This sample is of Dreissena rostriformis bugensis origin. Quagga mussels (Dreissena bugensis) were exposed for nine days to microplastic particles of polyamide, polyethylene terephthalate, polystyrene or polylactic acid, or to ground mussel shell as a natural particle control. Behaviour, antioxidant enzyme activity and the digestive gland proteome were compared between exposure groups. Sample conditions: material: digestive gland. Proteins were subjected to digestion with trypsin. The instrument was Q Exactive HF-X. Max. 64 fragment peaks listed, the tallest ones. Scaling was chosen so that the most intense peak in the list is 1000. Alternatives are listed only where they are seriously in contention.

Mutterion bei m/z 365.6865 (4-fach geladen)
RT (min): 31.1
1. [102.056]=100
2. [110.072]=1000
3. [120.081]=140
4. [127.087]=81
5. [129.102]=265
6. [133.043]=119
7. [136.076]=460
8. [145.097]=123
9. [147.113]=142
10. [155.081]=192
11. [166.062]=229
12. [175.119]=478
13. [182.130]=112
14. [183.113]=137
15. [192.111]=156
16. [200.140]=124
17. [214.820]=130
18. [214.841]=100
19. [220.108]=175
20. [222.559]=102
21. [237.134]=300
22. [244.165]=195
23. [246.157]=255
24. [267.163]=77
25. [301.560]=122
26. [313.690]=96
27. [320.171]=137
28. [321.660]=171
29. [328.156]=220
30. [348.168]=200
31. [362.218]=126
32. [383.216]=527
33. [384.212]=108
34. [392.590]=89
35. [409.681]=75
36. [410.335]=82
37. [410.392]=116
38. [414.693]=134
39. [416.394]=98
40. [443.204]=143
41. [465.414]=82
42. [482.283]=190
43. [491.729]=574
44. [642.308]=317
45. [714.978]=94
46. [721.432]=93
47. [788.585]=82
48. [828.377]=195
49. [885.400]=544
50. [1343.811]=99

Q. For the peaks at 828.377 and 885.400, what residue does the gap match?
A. Observed 57.023, residue mass 57.021, matched to glycine (G).

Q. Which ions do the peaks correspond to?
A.
175.119 y(1) +R
246.157 y(2) +A
383.216 y(3) +H
192.111 y(3) 2+
482.283 y(4) +V
642.308 y(5) +C(+57.02)
321.660 y(5) 2+
828.377 y(7) +GE
414.693 y(7) 2+
885.400 y(8) +G
443.204 y(8) 2+
491.729 y(9) 2+ +P
328.156 y(9) 3+
127.087 internal PG-CO
155.081 internal PG
237.134 internal VH
102.056 imm E
110.072 imm H
133.043 imm C(cam)

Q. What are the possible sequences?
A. IQVHPGGEC(+57.02)VHAR 0.99

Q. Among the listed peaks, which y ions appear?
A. y1, y2, y3, y4, y5, y7, y8 and y9.